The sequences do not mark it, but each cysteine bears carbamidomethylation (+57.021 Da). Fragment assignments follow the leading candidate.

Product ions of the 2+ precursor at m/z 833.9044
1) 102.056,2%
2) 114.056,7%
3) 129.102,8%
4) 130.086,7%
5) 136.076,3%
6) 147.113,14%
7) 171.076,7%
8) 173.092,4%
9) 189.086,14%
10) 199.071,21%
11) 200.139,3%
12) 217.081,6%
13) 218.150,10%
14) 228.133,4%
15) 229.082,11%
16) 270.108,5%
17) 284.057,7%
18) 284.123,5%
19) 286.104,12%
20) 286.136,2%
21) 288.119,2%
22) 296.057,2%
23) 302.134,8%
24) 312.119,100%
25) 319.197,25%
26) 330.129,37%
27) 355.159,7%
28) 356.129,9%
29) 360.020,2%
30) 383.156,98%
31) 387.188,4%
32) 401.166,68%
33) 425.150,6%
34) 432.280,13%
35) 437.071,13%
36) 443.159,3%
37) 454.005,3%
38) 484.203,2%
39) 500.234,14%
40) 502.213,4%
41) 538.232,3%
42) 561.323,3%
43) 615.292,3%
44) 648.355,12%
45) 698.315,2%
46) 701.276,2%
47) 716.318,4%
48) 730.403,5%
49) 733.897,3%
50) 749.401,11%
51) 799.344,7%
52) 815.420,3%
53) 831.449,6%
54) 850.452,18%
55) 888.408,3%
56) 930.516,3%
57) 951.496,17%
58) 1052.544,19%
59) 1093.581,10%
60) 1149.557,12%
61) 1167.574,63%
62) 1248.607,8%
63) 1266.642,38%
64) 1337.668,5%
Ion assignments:
| m/z | ion |
|---|---|
| 147.113 | y1 |
| 218.150 | y2 |
| 319.197 | y3 |
| 432.280 | y4 |
| 561.323 | y5 |
| 648.355 | y6 |
| 749.401 | y7 |
| 850.452 | y8 |
| 951.496 | y9 |
| 1052.544 | y10 |
| 1167.574 | y11 |
| 1266.642 | y12 |
| 1337.668 | y13 |
| 114.056 | b1 |
| 229.082 | b2 |
| 330.129 | b3 |
| 401.166 | b4 |
| 500.234 | b5 |
| 129.102 | y1-H2O |
| 130.086 | y1-NH3 |
| 200.139 | y2-H2O |
| 1149.557 | y11-H2O |
| 312.119 | b3-H2O |
| 383.156 | b4-H2O |
| 799.344 | b8-H2O |
| 302.134 | a3 |
| 171.076 | internal TS-H2O |
| 173.092 | internal TA |
| 189.086 | internal TS |
| 199.071 | internal DT-H2O |
| 217.081 | internal DT |
| 270.108 | internal DTA-H2O |
| 288.119 | internal DTA |
| 387.188 | internal DTAV |
| 102.056 | imm(E) |
Peptide call: (+42.01)-ADTAVDTTTTSEITAK [99%]
Elemental formula: C68H115N17O31; Theoretical neutral mass: 1665.7945 Da; Explained intensity: 83%; Source protein: Prothymosin alpha (si:ch211-222l21.1, E7F290); Protein positions: 2-17; Neutral mass: 1665.794 Da; Order not shown by the fragments: none

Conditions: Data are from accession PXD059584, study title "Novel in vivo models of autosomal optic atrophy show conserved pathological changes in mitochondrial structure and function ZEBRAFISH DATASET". Species of origin: Danio rerio. Experimental condition: material: larval heads. The proteins underwent trypsin digestion. The mass spectrometer used for acquisition was Q Exactive. Processing: isotope clusters collapsed and converted to charge 1; other peaks left as measured.